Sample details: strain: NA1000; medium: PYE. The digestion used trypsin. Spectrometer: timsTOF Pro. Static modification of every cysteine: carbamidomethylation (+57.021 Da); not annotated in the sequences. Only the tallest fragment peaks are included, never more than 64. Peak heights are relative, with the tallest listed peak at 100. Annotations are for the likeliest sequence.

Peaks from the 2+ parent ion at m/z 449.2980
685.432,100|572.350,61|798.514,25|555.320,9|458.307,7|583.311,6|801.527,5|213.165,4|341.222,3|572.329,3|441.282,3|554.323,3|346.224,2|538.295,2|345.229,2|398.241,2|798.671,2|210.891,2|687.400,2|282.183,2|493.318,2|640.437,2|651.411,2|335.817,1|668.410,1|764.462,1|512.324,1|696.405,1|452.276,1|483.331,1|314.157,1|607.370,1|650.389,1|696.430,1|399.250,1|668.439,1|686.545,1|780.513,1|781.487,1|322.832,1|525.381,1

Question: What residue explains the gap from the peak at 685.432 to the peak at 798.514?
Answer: Taking the difference yields 113.082, in agreement with leucine or isoleucine (L/I), residue mass 113.084.

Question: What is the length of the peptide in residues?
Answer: 8 residues long.

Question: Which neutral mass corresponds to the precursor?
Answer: Taking the proton mass 1.00728 off the m/z and then multiplying by 2 gives 896.581 Da.

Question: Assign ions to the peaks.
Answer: 345.229 is y3 | 458.307 is y4 | 572.350 is y5 | 685.432 is y6 | 798.514 is y7 | 441.282 is y4-NH3 | 555.320 is y5-NH3 | 668.410 is y6-NH3 | 781.487 is y7-NH3 | 398.241 is int(LNLG)

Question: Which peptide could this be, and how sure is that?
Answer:
* VLLNLGLR | confident

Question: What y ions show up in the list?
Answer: y3, y4, y5, y6 and y7.

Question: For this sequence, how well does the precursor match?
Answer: The theoretical value, m/z 449.2976, yields a relative error of +0.8 ppm.